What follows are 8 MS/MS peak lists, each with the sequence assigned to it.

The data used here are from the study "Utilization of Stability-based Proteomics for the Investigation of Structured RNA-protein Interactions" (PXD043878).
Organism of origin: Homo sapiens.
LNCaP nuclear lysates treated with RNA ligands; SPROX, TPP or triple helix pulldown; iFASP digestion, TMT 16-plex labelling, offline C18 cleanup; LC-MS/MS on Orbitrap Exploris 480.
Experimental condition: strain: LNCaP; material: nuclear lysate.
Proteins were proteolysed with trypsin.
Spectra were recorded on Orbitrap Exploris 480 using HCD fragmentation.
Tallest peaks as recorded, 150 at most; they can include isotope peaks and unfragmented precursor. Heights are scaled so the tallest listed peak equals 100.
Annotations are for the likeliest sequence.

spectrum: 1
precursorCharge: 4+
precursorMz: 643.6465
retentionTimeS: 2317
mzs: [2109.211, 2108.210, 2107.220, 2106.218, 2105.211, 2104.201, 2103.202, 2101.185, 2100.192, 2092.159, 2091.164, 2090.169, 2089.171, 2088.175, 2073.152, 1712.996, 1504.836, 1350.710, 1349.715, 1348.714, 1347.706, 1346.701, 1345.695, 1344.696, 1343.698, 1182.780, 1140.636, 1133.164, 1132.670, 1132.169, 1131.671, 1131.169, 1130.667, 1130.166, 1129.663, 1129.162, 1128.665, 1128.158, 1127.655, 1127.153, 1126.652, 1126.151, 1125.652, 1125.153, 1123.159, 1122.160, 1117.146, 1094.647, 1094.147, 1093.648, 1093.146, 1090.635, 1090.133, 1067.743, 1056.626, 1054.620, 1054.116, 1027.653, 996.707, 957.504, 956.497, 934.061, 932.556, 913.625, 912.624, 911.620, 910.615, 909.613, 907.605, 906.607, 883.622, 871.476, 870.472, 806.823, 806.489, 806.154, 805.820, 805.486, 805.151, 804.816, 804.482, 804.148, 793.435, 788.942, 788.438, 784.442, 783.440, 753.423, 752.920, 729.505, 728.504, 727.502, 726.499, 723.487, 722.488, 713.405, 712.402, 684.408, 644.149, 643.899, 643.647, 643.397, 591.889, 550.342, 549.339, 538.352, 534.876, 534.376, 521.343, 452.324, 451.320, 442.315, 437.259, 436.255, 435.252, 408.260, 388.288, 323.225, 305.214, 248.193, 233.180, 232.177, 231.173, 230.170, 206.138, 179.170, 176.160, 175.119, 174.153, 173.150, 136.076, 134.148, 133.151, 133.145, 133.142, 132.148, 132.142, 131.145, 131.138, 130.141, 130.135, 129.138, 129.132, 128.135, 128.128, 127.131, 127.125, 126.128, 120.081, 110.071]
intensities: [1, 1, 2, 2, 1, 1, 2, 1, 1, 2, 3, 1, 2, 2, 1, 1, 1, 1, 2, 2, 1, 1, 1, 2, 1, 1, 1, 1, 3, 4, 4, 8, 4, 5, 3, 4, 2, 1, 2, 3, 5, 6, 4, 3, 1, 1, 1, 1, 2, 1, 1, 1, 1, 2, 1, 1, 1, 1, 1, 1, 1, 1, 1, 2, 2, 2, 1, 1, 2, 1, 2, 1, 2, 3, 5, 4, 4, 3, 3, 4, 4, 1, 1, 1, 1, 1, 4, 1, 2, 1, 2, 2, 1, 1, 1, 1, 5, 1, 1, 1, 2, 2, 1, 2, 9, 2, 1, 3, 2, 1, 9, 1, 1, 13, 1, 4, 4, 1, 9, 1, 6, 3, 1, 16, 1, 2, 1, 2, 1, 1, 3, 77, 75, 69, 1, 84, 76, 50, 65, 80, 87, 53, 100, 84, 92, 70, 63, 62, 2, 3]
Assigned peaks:
y1+ +K[TMTpro] 451.320
y2+ +K[TMTpro] 883.622
y2++ 442.315
y3+ +I 996.707
y4+ +A 1067.743
y4++ 534.376
y5+ +D 1182.780
y5++ 591.889
b1+ +[TMTpro]-M 436.255
b2+ +I 549.339
b3+ +Y 712.402
b4+ +A 783.440
b5+ +S 870.472
b8+ +SK[TMTpro]D 1504.836
b8++ 752.920
b9++ +A 788.438
a1+ 408.260
a2+ 521.343
a3+ 684.408
precursor++++ 643.647
immonium Y 136.076
whole tag 305.214
tag reporter 126.128
tag reporter 127.125
tag reporter 127.131
tag reporter 128.128
tag reporter 128.135
tag reporter 129.132
tag reporter 129.138
tag reporter 130.135
tag reporter 130.141
tag reporter 131.138
tag reporter 131.145
tag reporter 132.142
tag reporter 132.148
tag reporter 133.142
tag reporter 133.145
tag reporter 133.151
tag reporter 134.148
b1+ M+1 437.259
y1+ M+1 452.324
y4++ M+1 534.876
b2+ M+1 550.342
precursor++++ M+1 643.899
precursor++++ M+2 644.149
b3+ M+1 713.405
b8++ M+1 753.423
b4+ M+1 784.442
b9++ M+1 788.942
b5+ M+1 871.476
Sequence: [TMTpro]-MIYASSK[TMTpro]DAIK[TMTpro]K[TMTpro], near certain

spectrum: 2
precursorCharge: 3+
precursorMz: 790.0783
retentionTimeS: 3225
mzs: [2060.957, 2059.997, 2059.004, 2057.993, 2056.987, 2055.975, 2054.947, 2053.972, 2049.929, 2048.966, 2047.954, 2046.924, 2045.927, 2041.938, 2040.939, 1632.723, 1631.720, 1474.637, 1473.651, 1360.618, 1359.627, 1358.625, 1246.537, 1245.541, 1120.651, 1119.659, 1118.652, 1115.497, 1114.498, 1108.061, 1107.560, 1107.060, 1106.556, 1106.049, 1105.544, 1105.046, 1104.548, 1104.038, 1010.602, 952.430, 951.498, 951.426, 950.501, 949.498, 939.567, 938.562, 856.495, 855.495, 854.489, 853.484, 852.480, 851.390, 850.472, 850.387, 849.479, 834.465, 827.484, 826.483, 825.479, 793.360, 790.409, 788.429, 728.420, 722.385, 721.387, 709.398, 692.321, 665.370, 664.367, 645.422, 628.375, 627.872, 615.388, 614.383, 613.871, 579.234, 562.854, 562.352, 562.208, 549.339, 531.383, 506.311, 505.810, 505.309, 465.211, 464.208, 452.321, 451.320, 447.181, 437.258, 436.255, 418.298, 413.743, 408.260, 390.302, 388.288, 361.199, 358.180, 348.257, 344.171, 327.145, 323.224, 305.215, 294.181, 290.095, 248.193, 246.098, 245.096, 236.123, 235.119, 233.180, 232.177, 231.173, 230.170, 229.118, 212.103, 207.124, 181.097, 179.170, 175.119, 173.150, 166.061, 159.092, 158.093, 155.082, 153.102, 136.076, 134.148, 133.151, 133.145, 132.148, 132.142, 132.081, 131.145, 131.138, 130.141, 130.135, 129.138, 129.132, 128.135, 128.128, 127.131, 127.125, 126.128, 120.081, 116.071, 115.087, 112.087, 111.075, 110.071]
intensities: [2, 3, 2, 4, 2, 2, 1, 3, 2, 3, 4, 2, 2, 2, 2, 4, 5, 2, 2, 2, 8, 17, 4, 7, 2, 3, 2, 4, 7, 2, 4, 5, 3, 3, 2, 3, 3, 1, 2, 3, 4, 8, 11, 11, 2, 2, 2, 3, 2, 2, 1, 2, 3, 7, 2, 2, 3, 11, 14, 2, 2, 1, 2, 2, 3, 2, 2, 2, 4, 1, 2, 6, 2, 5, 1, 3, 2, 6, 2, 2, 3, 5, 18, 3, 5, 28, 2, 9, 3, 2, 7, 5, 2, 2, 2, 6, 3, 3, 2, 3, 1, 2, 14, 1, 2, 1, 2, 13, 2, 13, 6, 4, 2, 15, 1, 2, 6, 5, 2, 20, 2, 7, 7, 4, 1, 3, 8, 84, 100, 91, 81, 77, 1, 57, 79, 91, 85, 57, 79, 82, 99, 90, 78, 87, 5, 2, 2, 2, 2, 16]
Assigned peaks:
y1+ +R 175.119
y2+ +W 361.199
y3+ +C 464.208
y4+ +D 579.234
y5+ +L 692.321
y6+ +T 793.360
y7+ +G 850.387
y8+ +T 951.426
y9+ +Y 1114.498
y10+ +M 1245.541
y11+ +I 1358.625
y12+ +D 1473.651
y14+ +GT 1631.720
b4++ 505.810
b5++ +I 562.352
b6++ +M 627.872
b7++ +Y 709.398
y1-NH3+ 158.093
y2-NH3+ 344.171
y3-NH3+ 447.181
y4-NH3+ 562.208
immonium R-NH3 112.087
immonium Y 136.076
immonium W 159.092
whole tag 305.215
tag reporter 126.128
tag reporter 127.125
tag reporter 127.131
tag reporter 128.128
tag reporter 128.135
tag reporter 129.132
tag reporter 129.138
tag reporter 130.135
tag reporter 130.141
tag reporter 131.138
tag reporter 131.145
tag reporter 132.142
tag reporter 132.148
tag reporter 133.145
tag reporter 133.151
tag reporter 134.148
y3+ M+1 465.211
b4++ M+1 506.311
b5++ M+1 562.854
b6++ M+1 628.375
y7+ M+1 851.390
y8+ M+1 952.430
y9+ M+1 1115.497
y10+ M+1 1246.537
y11+ M+1 1359.627
y11+ M+2 1360.618
y14+ M+1 1632.723
Sequence: [TMTpro]-K[TMTpro]GTDIMYTGTLDCWR, near certain

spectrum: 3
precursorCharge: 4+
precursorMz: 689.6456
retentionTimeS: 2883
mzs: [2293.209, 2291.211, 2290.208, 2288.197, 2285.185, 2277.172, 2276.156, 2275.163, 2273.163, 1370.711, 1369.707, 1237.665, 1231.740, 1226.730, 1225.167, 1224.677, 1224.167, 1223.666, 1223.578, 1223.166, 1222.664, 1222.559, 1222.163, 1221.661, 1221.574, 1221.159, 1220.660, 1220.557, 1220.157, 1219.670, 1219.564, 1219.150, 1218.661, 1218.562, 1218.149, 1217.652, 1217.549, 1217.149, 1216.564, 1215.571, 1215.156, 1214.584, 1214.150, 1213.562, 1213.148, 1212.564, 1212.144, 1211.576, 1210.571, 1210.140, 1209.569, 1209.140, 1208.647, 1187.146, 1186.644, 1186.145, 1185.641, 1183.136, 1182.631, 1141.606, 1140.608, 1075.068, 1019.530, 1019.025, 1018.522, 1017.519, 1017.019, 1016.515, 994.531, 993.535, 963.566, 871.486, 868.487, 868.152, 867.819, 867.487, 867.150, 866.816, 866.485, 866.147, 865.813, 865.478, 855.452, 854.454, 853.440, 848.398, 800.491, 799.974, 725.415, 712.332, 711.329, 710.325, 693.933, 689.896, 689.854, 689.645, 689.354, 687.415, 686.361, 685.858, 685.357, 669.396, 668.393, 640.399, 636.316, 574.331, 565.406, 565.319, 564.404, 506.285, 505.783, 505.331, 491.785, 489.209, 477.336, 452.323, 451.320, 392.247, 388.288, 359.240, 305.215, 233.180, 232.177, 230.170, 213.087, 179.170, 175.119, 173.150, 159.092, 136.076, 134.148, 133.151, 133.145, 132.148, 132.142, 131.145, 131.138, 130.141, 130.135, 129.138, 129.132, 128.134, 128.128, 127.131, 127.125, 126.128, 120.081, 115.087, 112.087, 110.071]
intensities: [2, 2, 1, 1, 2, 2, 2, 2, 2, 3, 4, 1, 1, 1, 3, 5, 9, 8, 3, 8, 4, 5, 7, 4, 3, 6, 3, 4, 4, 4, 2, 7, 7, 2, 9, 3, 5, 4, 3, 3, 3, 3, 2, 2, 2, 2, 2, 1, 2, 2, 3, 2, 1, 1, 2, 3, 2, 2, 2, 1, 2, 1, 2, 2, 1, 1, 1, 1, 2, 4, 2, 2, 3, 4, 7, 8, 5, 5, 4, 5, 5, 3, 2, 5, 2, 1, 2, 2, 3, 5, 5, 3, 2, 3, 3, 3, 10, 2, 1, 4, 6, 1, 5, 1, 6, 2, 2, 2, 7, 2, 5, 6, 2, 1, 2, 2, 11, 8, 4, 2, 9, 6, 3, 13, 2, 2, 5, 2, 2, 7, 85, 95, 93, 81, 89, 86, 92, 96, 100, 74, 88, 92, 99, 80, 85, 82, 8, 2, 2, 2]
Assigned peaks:
y1+ +K[TMTpro] 451.320
y2+ +L 564.404
y6++ 693.933
y8++ +PD 799.974
b1+ +[TMTpro]-S 392.247
b2+ +I 505.331
b3+ +Y 668.393
b4+ +G 725.415
b5+ +E 854.454
b6++ +R 505.783
b9+ +FPD 1369.707
b9++ 685.357
b6-NH3+ 993.535
b7-NH3+ 1140.608
b8-NH3+ 1237.665
a2+ 477.336
a3+ 640.399
precursor++++ 689.645
immonium R-NH3 112.087
immonium F 120.081
immonium Y 136.076
whole tag 305.215
tag reporter 126.128
tag reporter 127.125
tag reporter 127.131
tag reporter 128.128
tag reporter 128.134
tag reporter 129.132
tag reporter 129.138
tag reporter 130.135
tag reporter 130.141
tag reporter 131.138
tag reporter 131.145
tag reporter 132.142
tag reporter 132.148
tag reporter 133.145
tag reporter 133.151
tag reporter 134.148
y1+ M+1 452.323
b6++ M+1 506.285
y2+ M+1 565.406
b3+ M+1 669.396
b9++ M+1 685.858
b9++ M+2 686.361
precursor++++ M+1 689.896
b5+ M+1 855.452
b6-NH3+ M+1 994.531
b7-NH3+ M+1 1141.606
b9+ M+1 1370.711
Sequence: [TMTpro]-SIYGERFPDENFK[TMTpro]LK[TMTpro], near certain

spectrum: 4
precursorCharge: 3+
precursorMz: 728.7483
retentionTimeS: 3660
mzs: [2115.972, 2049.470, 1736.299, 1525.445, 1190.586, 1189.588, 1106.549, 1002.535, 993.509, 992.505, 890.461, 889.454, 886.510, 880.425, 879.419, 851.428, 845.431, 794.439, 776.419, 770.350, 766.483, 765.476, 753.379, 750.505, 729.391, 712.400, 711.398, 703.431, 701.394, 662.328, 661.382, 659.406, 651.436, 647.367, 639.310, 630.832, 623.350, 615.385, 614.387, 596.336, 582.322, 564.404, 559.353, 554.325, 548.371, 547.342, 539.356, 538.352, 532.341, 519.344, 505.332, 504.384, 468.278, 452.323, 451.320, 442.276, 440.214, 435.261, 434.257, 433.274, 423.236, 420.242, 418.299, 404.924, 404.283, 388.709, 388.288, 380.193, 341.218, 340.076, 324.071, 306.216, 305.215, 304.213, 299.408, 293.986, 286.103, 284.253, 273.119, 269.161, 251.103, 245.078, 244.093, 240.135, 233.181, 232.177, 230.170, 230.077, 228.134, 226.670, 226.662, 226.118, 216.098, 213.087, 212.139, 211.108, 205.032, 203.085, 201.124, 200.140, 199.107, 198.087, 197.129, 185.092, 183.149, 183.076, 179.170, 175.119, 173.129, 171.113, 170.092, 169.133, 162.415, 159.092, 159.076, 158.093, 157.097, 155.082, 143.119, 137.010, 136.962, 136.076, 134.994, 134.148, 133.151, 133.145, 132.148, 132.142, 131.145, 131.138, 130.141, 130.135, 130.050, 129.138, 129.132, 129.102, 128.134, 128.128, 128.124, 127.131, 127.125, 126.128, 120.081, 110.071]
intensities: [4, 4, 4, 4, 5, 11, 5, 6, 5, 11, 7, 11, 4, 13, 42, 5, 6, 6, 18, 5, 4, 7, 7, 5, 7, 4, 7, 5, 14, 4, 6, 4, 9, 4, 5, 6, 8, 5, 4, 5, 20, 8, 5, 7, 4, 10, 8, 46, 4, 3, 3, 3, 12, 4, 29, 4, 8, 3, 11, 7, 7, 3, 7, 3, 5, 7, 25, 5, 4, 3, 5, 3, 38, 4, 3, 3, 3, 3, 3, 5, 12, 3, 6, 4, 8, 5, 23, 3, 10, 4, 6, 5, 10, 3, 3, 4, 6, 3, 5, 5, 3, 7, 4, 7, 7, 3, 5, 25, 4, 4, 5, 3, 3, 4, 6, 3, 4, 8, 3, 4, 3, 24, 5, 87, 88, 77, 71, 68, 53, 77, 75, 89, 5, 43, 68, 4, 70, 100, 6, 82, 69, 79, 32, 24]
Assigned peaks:
y1+ +K[TMTpro] 451.320
y2+ +S 538.352
y3+ +I 651.436
y4+ +N 765.476
b1+ +[TMTpro]-E 434.257
b2+ +I 547.342
b3+ +N 661.382
b5+ +DC 879.419
b6+ +I 992.505
b8+ +GG 1106.549
y8-H2O++ 559.353
b9-H2O+ 1189.588
a2+ 519.344
a5+ 851.428
GGT-H2O internal 198.087
GGT internal 216.098
IGG internal 228.134
LNI internal 341.218
whole tag 305.215
tag reporter 126.128
tag reporter 127.125
tag reporter 127.131
tag reporter 128.124
tag reporter 128.128
tag reporter 128.134
tag reporter 129.132
tag reporter 129.138
tag reporter 130.135
tag reporter 130.141
tag reporter 131.138
tag reporter 131.145
tag reporter 132.142
tag reporter 132.148
tag reporter 133.145
tag reporter 133.151
tag reporter 134.148
whole tag M+1 306.216
b1+ M+1 435.261
y1+ M+1 452.323
y2+ M+1 539.356
y4+ M+1 766.483
b5+ M+1 880.425
b6+ M+1 993.509
b9-H2O+ M+1 1190.586
Sequence: [TMTpro]-EINDCIGGTVLNISK[TMTpro], near certain

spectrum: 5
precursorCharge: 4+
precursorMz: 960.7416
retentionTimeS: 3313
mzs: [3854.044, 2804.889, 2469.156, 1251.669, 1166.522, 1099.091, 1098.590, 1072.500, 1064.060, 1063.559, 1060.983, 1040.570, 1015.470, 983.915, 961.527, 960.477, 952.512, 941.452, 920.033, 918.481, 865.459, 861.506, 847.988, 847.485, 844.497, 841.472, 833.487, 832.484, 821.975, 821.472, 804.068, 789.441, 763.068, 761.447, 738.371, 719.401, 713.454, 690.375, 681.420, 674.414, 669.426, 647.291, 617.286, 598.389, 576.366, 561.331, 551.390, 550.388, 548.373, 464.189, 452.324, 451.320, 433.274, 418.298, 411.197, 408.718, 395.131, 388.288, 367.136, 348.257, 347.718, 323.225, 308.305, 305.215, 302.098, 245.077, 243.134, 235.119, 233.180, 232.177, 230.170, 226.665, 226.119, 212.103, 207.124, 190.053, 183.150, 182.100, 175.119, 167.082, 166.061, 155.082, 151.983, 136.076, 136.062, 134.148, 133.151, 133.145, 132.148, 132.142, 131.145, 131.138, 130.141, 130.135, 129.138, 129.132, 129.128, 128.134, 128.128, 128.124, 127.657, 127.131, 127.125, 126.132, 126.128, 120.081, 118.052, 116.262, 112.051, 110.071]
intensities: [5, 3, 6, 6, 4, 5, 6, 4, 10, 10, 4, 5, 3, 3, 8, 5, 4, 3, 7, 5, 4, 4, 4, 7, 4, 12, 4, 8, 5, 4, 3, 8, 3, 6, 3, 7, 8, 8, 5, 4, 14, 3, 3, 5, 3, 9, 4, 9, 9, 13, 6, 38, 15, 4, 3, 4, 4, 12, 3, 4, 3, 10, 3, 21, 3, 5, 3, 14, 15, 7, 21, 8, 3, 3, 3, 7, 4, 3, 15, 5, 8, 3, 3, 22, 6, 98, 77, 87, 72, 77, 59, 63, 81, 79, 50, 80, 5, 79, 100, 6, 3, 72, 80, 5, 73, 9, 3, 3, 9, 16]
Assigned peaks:
y1+ +K[TMTpro] 451.320
y2+ +F 598.389
y3+ +A 669.426
y5+ +GD 841.472
y7+ +AQ 1040.570
y9+ +PN 1251.669
b1+ +[TMTpro]-Q 433.274
b2+ +Q 561.331
b3+ +E 690.375
b4+ +V 789.441
b5+ +E 918.481
b9++ 847.485
b12++ +MWD 1063.559
y6-NH3+ 952.512
a4+ 761.447
HND internal 367.136
PNAQ internal 411.197
DPHN internal 464.189
K[TMTpro]MWD internal 865.459
immonium H 110.071
immonium F 120.081
whole tag 305.215
tag reporter 126.128
tag reporter 126.132
tag reporter 127.125
tag reporter 127.131
tag reporter 128.124
tag reporter 128.128
tag reporter 128.134
tag reporter 129.128
tag reporter 129.132
tag reporter 129.138
tag reporter 130.135
tag reporter 130.141
tag reporter 131.138
tag reporter 131.145
tag reporter 132.142
tag reporter 132.148
tag reporter 133.145
tag reporter 133.151
tag reporter 134.148
y1+ M+1 452.324
b9++ M+1 847.988
b12++ M+1 1064.060
Sequence: [TMTpro]-QQEVETELK[TMTpro]MWDPHNDPNAQGDAFK[TMTpro], near certain

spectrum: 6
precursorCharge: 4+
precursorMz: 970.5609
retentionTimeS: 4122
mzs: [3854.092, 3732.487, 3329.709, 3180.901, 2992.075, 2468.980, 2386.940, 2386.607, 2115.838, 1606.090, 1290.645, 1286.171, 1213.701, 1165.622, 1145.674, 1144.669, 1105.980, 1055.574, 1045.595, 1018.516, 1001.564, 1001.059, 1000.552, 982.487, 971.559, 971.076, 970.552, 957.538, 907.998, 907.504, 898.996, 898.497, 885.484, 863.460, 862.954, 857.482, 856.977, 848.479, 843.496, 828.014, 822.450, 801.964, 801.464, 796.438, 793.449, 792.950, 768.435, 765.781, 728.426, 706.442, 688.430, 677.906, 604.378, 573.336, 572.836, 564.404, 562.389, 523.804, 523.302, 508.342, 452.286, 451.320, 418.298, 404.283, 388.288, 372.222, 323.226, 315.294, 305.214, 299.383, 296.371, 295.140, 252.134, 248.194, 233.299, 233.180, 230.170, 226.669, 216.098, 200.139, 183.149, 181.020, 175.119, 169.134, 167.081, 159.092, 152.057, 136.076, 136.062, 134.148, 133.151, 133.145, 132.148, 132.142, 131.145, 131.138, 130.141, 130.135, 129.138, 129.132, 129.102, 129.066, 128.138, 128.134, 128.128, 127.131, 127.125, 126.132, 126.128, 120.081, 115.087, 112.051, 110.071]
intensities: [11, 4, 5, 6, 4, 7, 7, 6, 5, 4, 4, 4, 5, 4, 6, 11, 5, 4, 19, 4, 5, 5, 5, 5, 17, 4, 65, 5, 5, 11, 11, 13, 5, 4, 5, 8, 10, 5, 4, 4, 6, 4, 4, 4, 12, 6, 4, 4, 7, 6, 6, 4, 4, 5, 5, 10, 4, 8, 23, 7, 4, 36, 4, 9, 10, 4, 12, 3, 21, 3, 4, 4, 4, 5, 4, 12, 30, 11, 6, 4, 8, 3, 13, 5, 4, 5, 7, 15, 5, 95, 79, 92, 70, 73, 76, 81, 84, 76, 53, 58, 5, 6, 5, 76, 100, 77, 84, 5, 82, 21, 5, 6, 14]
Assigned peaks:
y1+ +K[TMTpro] 451.320
y2+ +I 564.404
y7++ 706.442
b1+ +[TMTpro]-V 404.283
b7+ 1045.595
b7++ 523.302
b8+ +V 1144.669
b8++ 572.836
b10++ +PL 677.906
b11++ +T 728.426
b12++ +E 792.950
b13++ +Q 856.977
b14++ +T 907.504
b16++ +VS 1000.552
b14-H2O++ 898.497
b17-H2O++ 1055.574
whole tag 305.214
tag reporter 126.128
tag reporter 126.132
tag reporter 127.125
tag reporter 127.131
tag reporter 128.128
tag reporter 128.134
tag reporter 128.138
tag reporter 129.132
tag reporter 129.138
tag reporter 130.135
tag reporter 130.141
tag reporter 131.138
tag reporter 131.145
tag reporter 132.142
tag reporter 132.148
tag reporter 133.145
tag reporter 133.151
tag reporter 134.148
b7++ M+1 523.804
b8++ M+1 573.336
b13++ M+1 857.482
b14-H2O++ M+1 898.996
b14++ M+1 907.998
b16++ M+1 1001.059
b16++ M+2 1001.564
b8+ M+1 1145.674
Sequence: [TMTpro]-VALRGEDVPLTEQTVSQVLQSAK[TMTpro]EQIK[TMTpro], very likely

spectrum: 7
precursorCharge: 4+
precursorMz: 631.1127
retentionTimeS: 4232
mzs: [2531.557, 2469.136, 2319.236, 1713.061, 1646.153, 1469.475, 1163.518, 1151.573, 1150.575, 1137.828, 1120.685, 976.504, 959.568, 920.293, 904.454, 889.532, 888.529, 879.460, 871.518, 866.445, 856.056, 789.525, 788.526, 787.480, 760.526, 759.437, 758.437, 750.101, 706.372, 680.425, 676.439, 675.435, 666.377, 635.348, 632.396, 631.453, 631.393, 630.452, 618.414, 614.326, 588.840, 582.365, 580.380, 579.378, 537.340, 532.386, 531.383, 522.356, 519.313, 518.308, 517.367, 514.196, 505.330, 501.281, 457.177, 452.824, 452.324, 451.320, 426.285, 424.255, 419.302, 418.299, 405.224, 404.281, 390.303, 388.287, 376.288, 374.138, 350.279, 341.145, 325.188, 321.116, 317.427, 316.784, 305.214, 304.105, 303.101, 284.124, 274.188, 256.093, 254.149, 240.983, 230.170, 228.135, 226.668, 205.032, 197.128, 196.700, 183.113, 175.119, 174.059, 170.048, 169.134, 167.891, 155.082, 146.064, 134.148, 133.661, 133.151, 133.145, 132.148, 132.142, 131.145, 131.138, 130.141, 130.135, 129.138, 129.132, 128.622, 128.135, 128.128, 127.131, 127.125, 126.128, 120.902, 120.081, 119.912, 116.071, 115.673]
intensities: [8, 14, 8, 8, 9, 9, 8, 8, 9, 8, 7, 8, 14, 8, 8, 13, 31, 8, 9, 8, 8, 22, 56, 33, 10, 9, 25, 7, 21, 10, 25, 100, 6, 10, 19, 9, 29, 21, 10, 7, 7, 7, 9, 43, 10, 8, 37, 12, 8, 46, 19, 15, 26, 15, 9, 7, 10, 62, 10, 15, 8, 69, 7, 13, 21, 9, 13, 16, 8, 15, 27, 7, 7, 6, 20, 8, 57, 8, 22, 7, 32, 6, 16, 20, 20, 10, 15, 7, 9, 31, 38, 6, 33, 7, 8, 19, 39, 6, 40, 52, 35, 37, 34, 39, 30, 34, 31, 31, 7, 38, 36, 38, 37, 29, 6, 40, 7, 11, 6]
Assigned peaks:
y1+ +K[TMTpro] 451.320
y2+ +A 522.356
y3+ +G 579.378
y4+ +T 680.425
b1+ +[TMTpro]-I 418.299
b2+ +S 505.330
b3+ +L 618.414
b4+ +G 675.435
b5+ +L 788.526
a1+ 390.303
a5+ 760.526
VGA internal 228.135
PVG internal 254.149
PVGA internal 325.188
PVGAV internal 424.255
PVGAVI internal 537.340
whole tag 305.214
tag reporter 126.128
tag reporter 127.125
tag reporter 127.131
tag reporter 128.128
tag reporter 128.135
tag reporter 129.132
tag reporter 129.138
tag reporter 130.135
tag reporter 130.141
tag reporter 131.138
tag reporter 131.145
tag reporter 132.142
tag reporter 132.148
tag reporter 133.145
tag reporter 133.151
tag reporter 134.148
b1+ M+1 419.302
y1+ M+1 452.324
y3+ M+1 580.380
b4+ M+1 676.439
b5+ M+1 789.525
Sequence: [TMTpro]-ISLGLPVGAVINCADNTGAK[TMTpro], very likely

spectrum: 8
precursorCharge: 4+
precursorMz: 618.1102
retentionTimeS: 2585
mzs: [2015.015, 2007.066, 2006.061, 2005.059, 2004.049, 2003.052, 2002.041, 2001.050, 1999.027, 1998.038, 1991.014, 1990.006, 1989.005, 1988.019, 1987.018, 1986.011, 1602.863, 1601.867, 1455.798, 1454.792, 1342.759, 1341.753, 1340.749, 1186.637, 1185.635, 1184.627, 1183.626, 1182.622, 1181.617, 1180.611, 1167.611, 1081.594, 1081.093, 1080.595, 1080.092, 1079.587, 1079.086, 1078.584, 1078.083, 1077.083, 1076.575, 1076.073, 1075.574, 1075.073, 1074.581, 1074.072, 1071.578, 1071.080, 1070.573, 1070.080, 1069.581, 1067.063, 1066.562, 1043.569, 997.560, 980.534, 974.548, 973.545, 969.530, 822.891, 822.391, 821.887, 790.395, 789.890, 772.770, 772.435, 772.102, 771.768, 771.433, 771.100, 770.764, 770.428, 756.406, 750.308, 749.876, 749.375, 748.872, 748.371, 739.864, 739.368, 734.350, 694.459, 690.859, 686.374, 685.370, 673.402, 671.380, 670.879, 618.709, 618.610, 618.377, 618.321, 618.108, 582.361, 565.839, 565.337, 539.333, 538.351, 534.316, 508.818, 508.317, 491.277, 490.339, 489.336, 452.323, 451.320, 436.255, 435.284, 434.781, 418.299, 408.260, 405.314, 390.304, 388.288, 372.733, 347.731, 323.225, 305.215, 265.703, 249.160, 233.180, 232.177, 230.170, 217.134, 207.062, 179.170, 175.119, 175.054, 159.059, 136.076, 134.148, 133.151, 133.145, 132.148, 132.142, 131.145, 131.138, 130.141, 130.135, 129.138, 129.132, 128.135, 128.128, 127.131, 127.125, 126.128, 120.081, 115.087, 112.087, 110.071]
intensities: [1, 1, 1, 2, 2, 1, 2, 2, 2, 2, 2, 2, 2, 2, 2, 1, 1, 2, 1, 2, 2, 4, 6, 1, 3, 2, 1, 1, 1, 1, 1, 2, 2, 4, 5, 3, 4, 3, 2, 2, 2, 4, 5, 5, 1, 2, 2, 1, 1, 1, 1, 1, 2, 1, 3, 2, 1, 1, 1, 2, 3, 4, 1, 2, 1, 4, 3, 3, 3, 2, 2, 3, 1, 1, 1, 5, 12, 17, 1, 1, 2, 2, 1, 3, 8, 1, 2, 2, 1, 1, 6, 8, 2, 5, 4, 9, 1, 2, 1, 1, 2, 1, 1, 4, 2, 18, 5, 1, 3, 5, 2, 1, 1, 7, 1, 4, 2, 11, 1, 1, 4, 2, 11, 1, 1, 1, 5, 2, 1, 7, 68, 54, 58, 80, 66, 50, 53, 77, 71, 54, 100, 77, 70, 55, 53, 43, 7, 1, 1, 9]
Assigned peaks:
y1+ +K[TMTpro] 451.320
y2+ +S 538.351
y3+ +R 694.459
y3++ 347.731
y6+ +TSD 997.560
y9+ +PFV 1340.749
y9++ 670.879
y10+ +N 1454.792
y11+ +F 1601.867
b1+ +[TMTpro]-M 436.255
b2++ +K[TMTpro] 434.781
b3++ +F 508.317
b4++ +N 565.337
y6-NH3+ 980.534
a1+ 408.260
precursor++++ 618.108
immonium R-NH3 112.087
immonium F 120.081
whole tag 305.215
tag reporter 126.128
tag reporter 127.125
tag reporter 127.131
tag reporter 128.128
tag reporter 128.135
tag reporter 129.132
tag reporter 129.138
tag reporter 130.135
tag reporter 130.141
tag reporter 131.138
tag reporter 131.145
tag reporter 132.142
tag reporter 132.148
tag reporter 133.145
tag reporter 133.151
tag reporter 134.148
b2++ M+1 435.284
y1+ M+1 452.323
b3++ M+1 508.818
b4++ M+1 565.839
y9++ M+1 671.380
y9+ M+1 1341.753
y9+ M+2 1342.759
y10+ M+1 1455.798
y11+ M+1 1602.863
Sequence: [TMTpro]-MK[TMTpro]FNPFVTSDRSK[TMTpro], near certain